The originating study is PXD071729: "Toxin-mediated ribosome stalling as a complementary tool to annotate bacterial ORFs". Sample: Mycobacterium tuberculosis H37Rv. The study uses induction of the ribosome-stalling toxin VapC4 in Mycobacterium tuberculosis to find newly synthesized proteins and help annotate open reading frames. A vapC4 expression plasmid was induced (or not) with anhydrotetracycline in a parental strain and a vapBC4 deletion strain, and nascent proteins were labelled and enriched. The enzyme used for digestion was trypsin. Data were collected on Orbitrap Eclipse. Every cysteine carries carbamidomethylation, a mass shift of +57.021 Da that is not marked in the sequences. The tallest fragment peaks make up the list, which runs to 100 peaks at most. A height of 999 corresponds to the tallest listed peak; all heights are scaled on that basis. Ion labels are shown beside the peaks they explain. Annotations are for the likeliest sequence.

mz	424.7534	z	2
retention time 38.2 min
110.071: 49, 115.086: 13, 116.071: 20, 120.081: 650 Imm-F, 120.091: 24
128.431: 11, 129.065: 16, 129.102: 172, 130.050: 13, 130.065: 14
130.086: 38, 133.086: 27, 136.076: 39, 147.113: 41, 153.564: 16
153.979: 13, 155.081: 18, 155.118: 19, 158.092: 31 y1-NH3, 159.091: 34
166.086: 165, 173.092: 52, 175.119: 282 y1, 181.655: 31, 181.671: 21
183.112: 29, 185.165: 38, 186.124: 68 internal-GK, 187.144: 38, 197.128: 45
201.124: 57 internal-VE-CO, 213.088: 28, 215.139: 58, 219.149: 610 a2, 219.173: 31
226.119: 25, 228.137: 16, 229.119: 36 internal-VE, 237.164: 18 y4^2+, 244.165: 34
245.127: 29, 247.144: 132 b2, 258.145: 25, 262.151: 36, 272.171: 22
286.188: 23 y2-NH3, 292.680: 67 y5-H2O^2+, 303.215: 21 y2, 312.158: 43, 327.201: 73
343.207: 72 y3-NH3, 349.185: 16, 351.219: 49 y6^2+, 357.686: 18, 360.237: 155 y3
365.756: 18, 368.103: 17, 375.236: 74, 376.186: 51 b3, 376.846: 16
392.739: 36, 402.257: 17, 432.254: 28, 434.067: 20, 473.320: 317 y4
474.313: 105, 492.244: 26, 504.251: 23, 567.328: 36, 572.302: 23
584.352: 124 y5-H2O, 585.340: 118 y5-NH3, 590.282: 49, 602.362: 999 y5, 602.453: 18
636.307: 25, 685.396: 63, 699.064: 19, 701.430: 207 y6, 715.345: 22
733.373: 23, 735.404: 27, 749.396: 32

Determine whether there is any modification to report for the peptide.
None.

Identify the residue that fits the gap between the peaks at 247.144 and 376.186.
A gap of 129.042 fits glutamate (E), residue mass 129.043.

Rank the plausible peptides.
FVEIGKR
ID confidence: very strong, 99%
Other candidates: none found

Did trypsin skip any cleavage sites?
The number of missed sites is 1: after K6.

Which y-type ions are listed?
y1, y2, y3, y4, y5 and y6.